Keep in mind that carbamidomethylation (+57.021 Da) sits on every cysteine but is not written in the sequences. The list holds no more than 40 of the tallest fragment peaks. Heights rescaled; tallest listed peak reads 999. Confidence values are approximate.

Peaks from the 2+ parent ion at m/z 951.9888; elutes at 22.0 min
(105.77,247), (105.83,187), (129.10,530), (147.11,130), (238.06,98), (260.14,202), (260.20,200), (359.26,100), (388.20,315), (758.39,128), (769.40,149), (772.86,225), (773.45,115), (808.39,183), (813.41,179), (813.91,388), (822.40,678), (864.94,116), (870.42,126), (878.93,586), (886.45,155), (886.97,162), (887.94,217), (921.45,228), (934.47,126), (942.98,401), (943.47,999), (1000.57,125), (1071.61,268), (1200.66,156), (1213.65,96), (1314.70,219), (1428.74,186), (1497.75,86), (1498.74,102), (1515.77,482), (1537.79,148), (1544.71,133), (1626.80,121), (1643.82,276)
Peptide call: MKQSNNEANLREEVLK
Match confidence: 99%
Mods: none
Precursor mass error: +0.1 ppm
Intensity explained: 68%
Bonds covered: 11 of 15
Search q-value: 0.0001
Protein: Programmed cell death 6-interacting protein (PDCD6IP, Q8WUM4)
Protein's organism: Homo sapiens
Observed mass: 1901.963 Da
Fragment assignments:
prec-NH3++ 943.47
b(15)++ 878.93
y(1)-H2O 129.10
y(13) 1515.77
prec-H2O++ 942.98
y(14)-NH3++ 813.91
b(3) 388.20
y(9) 1071.61
b(13)++ 772.86
y(11) 1314.70
b(2) 260.14
y(2) 260.20
y(12) 1428.74
y(14)-H2O++ 813.41
y(10) 1200.66
b(13) 1544.71
y(1) 147.11
y(13)++ 758.39
b(15)-NH3++ 870.42
y(8) 1000.57
y(14)-NH3 1626.80
y(6) 773.45
y(13)-NH3 1498.74
y(3) 359.26
y(13)-H2O 1497.75

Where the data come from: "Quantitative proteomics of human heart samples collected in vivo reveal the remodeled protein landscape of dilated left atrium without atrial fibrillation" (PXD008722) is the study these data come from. Sample species: Homo sapiens. Sample conditions: material: right atrium biopsy; clinical group: mitral valve regurgitation; fraction: 9. Protease used: trypsin. Mass spectrometer Q Exactive, fragmentation HCD.